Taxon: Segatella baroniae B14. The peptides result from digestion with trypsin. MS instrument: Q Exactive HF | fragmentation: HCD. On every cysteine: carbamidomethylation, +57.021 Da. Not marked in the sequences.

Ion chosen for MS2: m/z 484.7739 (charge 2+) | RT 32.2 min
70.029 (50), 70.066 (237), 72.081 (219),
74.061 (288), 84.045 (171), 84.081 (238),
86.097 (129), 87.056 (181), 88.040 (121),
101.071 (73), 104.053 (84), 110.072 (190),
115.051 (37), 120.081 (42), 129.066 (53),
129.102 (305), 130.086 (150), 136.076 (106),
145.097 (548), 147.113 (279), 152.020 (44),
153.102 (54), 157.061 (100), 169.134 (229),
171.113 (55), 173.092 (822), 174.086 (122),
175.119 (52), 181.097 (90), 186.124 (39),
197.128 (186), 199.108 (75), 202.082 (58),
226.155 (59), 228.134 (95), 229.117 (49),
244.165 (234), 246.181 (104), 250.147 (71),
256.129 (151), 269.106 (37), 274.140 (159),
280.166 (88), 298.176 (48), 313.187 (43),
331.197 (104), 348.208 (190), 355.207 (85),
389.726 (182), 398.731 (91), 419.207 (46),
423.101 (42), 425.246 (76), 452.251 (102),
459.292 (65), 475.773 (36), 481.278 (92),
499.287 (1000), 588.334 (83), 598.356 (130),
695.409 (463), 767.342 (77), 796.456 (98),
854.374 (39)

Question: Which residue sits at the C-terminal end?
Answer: Lysine [K].

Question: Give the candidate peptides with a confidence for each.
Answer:
1. TATPVPASPK - 99%

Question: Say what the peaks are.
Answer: {"147.113": "y(1)", "244.165": "y(2)", "331.197": "y(3)", "499.287": "y(5)", "250.147": "y(5)(2+)", "598.356": "y(6)", "695.409": "y(7)", "348.208": "y(7)(2+)", "796.456": "y(8)", "398.731": "y(8)(2+)", "173.092": "b(2)", "274.140": "b(3)", "129.102": "y(1)-18", "130.086": "y(1)-17", "226.155": "y(2)-18", "313.187": "y(3)-18", "481.278": "y(5)-18", "389.726": "y(8)-18(2+)", "425.246": "y(9)-18(2+)", "256.129": "b(3)-18", "452.251": "b(5)-18", "74.061": "a(1)", "145.097": "a(2)", "475.773": "p-18(2+)", "169.134": "internal PV-28", "171.113": "internal TP-28", "181.097": "internal TP-18", "197.128": "internal PV", "199.108": "internal TP", "280.166": "internal TPV-18", "298.176": "internal TPV", "70.066": "imm(P)", "72.081": "imm(V)", "84.081": "imm(K-17)"}

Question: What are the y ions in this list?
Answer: y1, y2, y3, y5, y6, y7 and y8.